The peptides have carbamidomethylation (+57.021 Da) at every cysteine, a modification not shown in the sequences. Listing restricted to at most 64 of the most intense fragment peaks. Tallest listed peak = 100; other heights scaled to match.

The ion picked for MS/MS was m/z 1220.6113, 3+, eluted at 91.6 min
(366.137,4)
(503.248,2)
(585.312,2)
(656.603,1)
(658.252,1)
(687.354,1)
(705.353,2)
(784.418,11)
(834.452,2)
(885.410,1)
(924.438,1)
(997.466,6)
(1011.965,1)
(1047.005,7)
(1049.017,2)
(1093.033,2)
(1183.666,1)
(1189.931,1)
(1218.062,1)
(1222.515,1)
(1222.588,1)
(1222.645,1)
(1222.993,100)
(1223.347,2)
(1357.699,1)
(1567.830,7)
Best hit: SSLSQPQMMVVSDLDDIFVPLPDDLLVNLSESR
Assignment confidence: toss-up
Neutral mass: 3658.812 Da
Fragment assignments: 503.248 [b5] | 705.353 [y6] | 784.418 [y14 2+] | 1357.699 [y12] | 1567.830 [y14]

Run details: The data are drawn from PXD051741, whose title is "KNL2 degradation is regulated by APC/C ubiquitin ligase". Sample: Arabidopsis thaliana. Recorded for this sample: extract: IgG bead affinity purification, in-gel tryptic digest. Proteolytic enzyme: trypsin. The instrument in this experiment was maXis.